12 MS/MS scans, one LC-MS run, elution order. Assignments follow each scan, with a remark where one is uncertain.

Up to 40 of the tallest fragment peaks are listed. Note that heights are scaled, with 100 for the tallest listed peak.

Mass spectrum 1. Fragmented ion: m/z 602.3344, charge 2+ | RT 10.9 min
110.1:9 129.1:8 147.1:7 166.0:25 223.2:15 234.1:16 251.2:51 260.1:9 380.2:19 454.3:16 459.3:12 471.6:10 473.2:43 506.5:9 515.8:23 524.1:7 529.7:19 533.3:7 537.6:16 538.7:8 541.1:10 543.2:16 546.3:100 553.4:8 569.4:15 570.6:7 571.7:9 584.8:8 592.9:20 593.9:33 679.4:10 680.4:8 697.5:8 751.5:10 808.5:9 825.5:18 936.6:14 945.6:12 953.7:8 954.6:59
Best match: IHEKQNGHIK
Chance of being right: 90%
Formula: C52H86N18O15; Monoisotopic mass: 1202.6520 Da; Observed mass: 1202.654 Da
Interpreted peaks:
m/z 110.1: imm(H)
m/z 129.1: y1-H2O
m/z 147.1: y1
m/z 223.2: a2
m/z 251.2: b2
m/z 260.1: y2
m/z 380.2: b3
m/z 454.3: y4
m/z 546.3: y9^2
m/z 679.4: y6-NH3
m/z 936.6: y8-NH3
m/z 953.7: y8

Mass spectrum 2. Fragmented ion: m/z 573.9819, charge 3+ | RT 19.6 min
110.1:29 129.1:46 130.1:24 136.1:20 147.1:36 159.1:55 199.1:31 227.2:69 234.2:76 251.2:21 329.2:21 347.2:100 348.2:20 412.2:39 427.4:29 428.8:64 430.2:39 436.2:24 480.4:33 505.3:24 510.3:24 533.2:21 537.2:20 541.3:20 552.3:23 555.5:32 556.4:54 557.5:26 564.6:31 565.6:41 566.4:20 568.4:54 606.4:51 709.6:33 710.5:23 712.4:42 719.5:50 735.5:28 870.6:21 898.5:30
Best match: RNPDTQWITKPVHK
Chance of being right: 85%
Formula: C77H122N24O21; Monoisotopic mass: 1718.9216 Da; Observed mass: 1718.924 Da
Interpreted peaks:
m/z 110.1: imm(H)
m/z 129.1: a1 or y1-H2O
m/z 136.1: b2^2
m/z 147.1: y1
m/z 159.1: imm(W)
m/z 412.2: y7^2
m/z 480.4: y4
m/z 709.6: y6
m/z 712.4: b6
m/z 898.5: b7

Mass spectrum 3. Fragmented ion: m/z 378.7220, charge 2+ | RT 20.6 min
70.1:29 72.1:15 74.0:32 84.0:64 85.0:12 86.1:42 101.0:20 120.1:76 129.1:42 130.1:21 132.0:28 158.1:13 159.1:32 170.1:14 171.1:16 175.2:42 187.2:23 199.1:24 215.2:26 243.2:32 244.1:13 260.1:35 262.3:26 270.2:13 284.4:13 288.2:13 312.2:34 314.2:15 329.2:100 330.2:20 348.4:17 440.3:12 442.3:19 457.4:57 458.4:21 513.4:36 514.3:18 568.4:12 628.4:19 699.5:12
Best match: QGGAKAPK
Chance of being right: 45%
Observed mass: 755.429 Da
Interpreted peaks:
m/z 70.1: imm(P)
m/z 101.0: a1
m/z 129.1: y1-H2O
m/z 158.1: a2
m/z 215.2: a3
m/z 243.2: b3
m/z 314.2: b4
m/z 442.3: b5
m/z 513.4: b6
m/z 628.4: y7

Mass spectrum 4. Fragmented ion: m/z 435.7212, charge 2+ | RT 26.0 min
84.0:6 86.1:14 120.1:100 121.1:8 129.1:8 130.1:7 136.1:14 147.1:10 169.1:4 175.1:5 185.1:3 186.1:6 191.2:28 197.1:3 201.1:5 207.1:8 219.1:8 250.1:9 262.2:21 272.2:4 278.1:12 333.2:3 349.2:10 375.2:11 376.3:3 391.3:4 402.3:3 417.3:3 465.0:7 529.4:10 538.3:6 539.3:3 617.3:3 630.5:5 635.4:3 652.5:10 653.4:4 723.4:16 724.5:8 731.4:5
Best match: FANYIDK
Chance of being right: 95%
Formula: C41H59N9O12; Monoisotopic mass: 869.4283 Da; Observed mass: 869.428 Da
Interpreted peaks:
m/z 86.1: imm(L/I)
m/z 129.1: y1-H2O
m/z 136.1: imm(Y)
m/z 147.1: y1
m/z 191.2: a2
m/z 201.1: b2-H2O
m/z 219.1: b2
m/z 262.2: y2
m/z 333.2: b3
m/z 375.2: y3
m/z 376.3: y3 iso1
m/z 538.3: y4
m/z 635.4: y5-NH3
m/z 652.5: y5
m/z 653.4: y5 iso1
m/z 723.4: y6

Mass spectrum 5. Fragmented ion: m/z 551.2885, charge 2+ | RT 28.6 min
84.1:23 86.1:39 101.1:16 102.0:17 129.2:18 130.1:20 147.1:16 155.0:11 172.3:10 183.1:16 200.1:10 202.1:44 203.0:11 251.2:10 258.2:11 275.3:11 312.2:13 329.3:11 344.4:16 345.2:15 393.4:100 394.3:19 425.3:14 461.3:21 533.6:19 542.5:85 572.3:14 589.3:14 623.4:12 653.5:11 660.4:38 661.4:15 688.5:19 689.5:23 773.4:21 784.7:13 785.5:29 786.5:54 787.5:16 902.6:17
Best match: QAELAQWQK
Chance of being right: 99%
Formula: C49H76N14O15; Monoisotopic mass: 1100.5615 Da; Observed mass: 1100.562 Da
Interpreted peaks:
m/z 86.1: imm(L/I)
m/z 101.1: a1
m/z 129.2: y1-H2O
m/z 130.1: y1-NH3
m/z 147.1: y1
m/z 172.3: a2
m/z 183.1: b2-NH3
m/z 200.1: b2
m/z 258.2: y2-NH3
m/z 275.3: y2
m/z 312.2: b3-NH3
m/z 329.3: b3
m/z 425.3: b4-NH3
m/z 461.3: y3
m/z 542.5: precursor-H2O^2
m/z 589.3: y4
m/z 623.4: b6-H2O
m/z 660.4: y5
m/z 661.4: y5 iso1
m/z 773.4: y6
m/z 902.6: y7

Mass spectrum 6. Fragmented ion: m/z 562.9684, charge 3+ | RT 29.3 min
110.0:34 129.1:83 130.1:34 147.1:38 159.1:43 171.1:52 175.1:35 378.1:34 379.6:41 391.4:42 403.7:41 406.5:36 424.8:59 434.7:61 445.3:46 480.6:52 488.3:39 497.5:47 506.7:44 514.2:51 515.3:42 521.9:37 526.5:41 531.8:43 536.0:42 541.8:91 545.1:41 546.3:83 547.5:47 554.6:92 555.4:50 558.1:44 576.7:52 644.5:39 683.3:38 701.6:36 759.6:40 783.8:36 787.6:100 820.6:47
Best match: LGDGVDKDEAKAEVLK
Chance of being right: 65%
Observed mass: 1685.883 Da
Interpreted peaks:
m/z 129.1: y1-H2O
m/z 147.1: y1
m/z 171.1: b2
m/z 488.3: y4
m/z 701.6: y13^2
m/z 787.6: y15^2

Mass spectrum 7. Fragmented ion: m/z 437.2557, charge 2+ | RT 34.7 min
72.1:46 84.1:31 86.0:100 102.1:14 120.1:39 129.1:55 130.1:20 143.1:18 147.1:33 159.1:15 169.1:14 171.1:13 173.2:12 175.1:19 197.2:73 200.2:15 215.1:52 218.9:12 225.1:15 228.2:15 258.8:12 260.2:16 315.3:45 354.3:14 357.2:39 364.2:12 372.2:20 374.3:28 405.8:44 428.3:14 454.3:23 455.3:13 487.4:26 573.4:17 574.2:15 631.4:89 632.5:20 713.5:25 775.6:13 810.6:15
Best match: EIGSINLK
Chance of being right: 98%
Formula: C38H68N10O13; Monoisotopic mass: 872.4967 Da; Observed mass: 872.497 Da
Interpreted peaks:
m/z 86.0: imm(L/I)
m/z 102.1: a1
m/z 129.1: y1-H2O
m/z 147.1: y1
m/z 215.1: a2
m/z 225.1: b2-H2O
m/z 260.2: y2
m/z 357.2: y3-NH3
m/z 374.3: y3
m/z 428.3: precursor-H2O^2
m/z 487.4: y4
m/z 631.4: y6
m/z 632.5: y6 iso1

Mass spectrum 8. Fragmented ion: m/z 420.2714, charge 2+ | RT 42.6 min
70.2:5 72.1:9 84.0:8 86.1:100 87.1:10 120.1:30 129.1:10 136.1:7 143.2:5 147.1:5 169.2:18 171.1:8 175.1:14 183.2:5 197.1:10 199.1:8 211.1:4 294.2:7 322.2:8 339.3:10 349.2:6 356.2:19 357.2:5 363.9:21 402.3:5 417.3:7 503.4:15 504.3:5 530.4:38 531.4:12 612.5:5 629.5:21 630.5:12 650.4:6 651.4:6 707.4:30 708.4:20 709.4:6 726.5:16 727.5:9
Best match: IPVIIER
Chance of being right: 45%
Lower-ranked matches: IPVLLER (45%)
Mass alone cannot separate the I and L versions.
Observed mass: 838.528 Da
Interpreted peaks (first sequence):
m/z 70.2: imm(P)
m/z 72.1: imm(V)
m/z 175.1: y1
m/z 183.2: a2
m/z 211.1: b2
m/z 363.9: y6^2
m/z 417.3: y3
m/z 530.4: y4
m/z 531.4: y4 iso1
m/z 612.5: y5-NH3
m/z 629.5: y5
m/z 726.5: y6
m/z 727.5: y6 iso1

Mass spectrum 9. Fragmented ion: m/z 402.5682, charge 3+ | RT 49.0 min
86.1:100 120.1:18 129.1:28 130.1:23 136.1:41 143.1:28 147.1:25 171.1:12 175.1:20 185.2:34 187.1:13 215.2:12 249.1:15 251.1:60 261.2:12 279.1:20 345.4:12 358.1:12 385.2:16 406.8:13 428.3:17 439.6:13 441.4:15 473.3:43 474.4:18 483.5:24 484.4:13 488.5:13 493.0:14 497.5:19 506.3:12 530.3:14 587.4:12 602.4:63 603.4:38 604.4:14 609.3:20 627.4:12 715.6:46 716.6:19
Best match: LVDYLEGIRK
Chance of being right: 95%
Formula: C55H92N14O16; Monoisotopic mass: 1204.6816 Da; Observed mass: 1204.683 Da
Interpreted peaks:
m/z 86.1: imm(L/I)
m/z 129.1: y1-H2O
m/z 136.1: imm(Y)
m/z 147.1: y1
m/z 185.2: a2
m/z 358.1: y6^2 or b6-H2O^2
m/z 473.3: y4
m/z 474.4: y4 iso1
m/z 497.5: y8^2
m/z 530.3: b9^2
m/z 602.4: y5
m/z 715.6: y6
m/z 716.6: y6 iso1

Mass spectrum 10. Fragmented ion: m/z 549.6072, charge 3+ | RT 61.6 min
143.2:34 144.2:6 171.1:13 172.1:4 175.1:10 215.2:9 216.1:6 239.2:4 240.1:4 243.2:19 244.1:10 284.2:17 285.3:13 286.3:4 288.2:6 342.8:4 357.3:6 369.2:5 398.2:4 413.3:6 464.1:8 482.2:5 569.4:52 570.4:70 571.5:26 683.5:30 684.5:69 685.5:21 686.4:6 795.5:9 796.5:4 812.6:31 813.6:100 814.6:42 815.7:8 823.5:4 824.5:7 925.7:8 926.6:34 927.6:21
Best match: KQSQPDPAMPPGHTR
Chance of being right: 50%
Observed mass: 1645.800 Da
Interpreted peaks:
m/z 175.1: y1
m/z 239.2: b2-H2O
m/z 342.8: b6^2
m/z 398.2: y7^2
m/z 413.3: y3
m/z 482.2: y9^2
m/z 569.4: b5
m/z 684.5: b6
m/z 685.5: b6 iso1
m/z 795.5: y7
m/z 796.5: y7 iso1

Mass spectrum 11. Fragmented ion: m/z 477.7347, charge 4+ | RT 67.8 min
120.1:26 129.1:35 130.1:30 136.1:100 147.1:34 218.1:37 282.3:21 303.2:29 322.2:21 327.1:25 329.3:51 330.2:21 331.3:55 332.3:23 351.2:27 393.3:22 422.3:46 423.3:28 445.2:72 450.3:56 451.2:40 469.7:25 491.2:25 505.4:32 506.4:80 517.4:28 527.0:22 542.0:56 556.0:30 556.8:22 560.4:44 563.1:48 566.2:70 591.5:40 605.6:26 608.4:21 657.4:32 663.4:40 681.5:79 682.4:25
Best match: KSSGTPTMNGGKVVNQDST
Chance of being right: 60%
Observed mass: 1906.910 Da
Interpreted peaks:
m/z 120.1: y1
m/z 303.2: b3
m/z 322.2: y3
m/z 450.3: y4
m/z 663.4: y6

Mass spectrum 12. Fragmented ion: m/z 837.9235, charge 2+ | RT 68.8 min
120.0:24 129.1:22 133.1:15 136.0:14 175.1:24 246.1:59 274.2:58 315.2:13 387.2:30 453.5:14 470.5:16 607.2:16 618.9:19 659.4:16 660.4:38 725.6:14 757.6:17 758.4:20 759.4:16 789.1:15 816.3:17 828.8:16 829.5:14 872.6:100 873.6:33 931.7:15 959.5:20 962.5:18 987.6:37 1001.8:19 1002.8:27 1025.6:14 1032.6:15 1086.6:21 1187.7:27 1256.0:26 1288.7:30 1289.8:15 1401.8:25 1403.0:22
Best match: C(+57.02)ILTTVDPDTGVIDR
Chance of being right: 99%
Formula: C70H119N19O26S; Monoisotopic mass: 1673.8294 Da; Observed mass: 1673.832 Da
Interpreted peaks:
m/z 133.1: a1
m/z 175.1: y1
m/z 246.1: a2
m/z 274.2: b2
m/z 387.2: b3
m/z 660.4: y6
m/z 828.8: precursor-H2O^2
m/z 872.6: y8
m/z 873.6: y8 iso1
m/z 987.6: y9
m/z 1086.6: y10
m/z 1187.7: y11
m/z 1288.7: y12
m/z 1289.8: y12 iso1
m/z 1401.8: y13
m/z 1403.0: y13 iso1

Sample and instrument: Digest: trypsin. Which instrument? Orbitrap Eclipse. MS2 resolution: low (0.5 m/z tolerance).